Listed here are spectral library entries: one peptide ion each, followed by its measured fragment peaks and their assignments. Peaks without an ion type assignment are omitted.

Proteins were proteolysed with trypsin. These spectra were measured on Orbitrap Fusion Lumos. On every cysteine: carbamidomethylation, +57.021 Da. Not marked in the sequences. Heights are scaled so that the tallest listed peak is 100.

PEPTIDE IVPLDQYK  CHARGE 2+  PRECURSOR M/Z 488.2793
129.102	7	y1-H2O
130.086	3	y1-NH3
136.076	3	Imm-Y
147.113	5	y1
183.149	10	internal-PL-CO
185.165	34	a2
197.128	2	internal-VP
211.144	5	internal-PL
213.160	8	b2
244.093	3	internal-DQ
310.177	6	y2
326.172	8	internal-PLD
357.179	3	internal-LDQ
420.225	3	y3-H2O
421.209	5	y3-NH3
438.235	6	y3
454.230	11	internal-PLDQ
553.263	22	y4
617.295	3	internal-PLDQY
666.349	26	y5
746.380	2	y6-NH3
763.398	100	y6
Match confidence: 0.99

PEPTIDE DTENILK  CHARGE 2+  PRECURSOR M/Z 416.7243
102.055	12	Imm-E
129.102	39	y1-H2O
130.086	42	y1-NH3
147.113	78	y1
189.087	100	a2
199.071	29	b2-H2O
200.139	20	internal-NI-CO
203.102	9	internal-TE-CO
213.087	11	internal-TE-H2O
217.082	28	b2
226.082	16	internal-EN-H2O
228.134	22	internal-NI
231.097	8	internal-TE
242.186	11	y2-H2O
244.093	70	internal-EN
260.197	80	y2
327.129	5	internal-TEN-H2O
328.114	16	b3-H2O
339.166	22	internal-ENI-H2O
341.217	7	internal-NIL
345.141	9	internal-TEN
357.177	52	internal-ENI
373.281	20	y3
442.157	17	b4-H2O
458.224	5	internal-TENI
460.168	9	b4
470.293	10	y4-NH3
487.324	50	y4
555.242	5	b5-H2O
573.253	4	b5
598.355	31	y5-H2O
616.366	94	y5
717.408	15	y6
Match confidence: 0.99